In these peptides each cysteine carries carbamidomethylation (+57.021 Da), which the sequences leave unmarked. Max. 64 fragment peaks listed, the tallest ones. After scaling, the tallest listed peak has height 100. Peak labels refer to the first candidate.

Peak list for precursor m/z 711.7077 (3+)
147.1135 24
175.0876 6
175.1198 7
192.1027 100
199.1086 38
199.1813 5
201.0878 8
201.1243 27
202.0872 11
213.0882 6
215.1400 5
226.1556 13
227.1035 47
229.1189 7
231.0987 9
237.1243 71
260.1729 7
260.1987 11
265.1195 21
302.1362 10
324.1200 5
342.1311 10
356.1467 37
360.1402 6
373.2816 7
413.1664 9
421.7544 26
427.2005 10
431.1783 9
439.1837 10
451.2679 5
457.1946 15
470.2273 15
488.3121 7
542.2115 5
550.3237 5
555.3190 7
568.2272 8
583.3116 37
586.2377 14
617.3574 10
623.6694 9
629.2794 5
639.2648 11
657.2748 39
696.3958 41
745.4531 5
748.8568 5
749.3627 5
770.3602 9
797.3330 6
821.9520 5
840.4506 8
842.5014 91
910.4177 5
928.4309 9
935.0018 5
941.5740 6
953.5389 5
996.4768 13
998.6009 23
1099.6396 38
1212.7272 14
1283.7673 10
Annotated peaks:
- y(1), 147.1135
- y(2), 260.1987
- y(3), 373.2816
- y(4), 488.3121
- y(5), 617.3574
- y(6), 745.4531
- y(7), 842.5014
- y(7) 2+, 421.7544
- y(8), 941.5740
- y(9), 998.6009
- y(10), 1099.6396
- y(10) 2+, 550.3237
- y(11), 1212.7272
- y(12), 1283.7673
- y(15) 2+, 821.9520
- y(17) 2+, 935.0018
- y(17) 3+, 623.6694
- b(2), 265.1195
- a(2), 237.1243
- internal-TEA, 302.1362
- internal-EET-H2O, 342.1311
- internal-PEE, 356.1467
- internal-EET, 360.1402
- internal-ETEA, 431.1783
- internal-TPEE, 457.1946
- internal-PKED, 470.2273
- internal-PKEDI, 583.3116
- internal-PEETE, 586.2377
- internal-PEETEA, 657.2748
- internal-PKEDII, 696.3958
ID: YTPEETEAITGVPKEDIIK (very high)
Modifications: none
Molecular formula: C95H153N21O34
Mass error: +5.8 ppm
Share of listed intensity explained: 59%
Backbone bonds with an ion: 14 of 18
Precursor neutral mass: 2132.101 Da

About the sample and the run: Species listed for the study: Candidatus Kuenenia stuttgartensis and Candidatus Brocadia sapporoensis. Conditions of this sample: material: enrichment culture biomass. Cleaved with trypsin. Fragmentation was carried out by HCD, with Q Exactive as the instrument.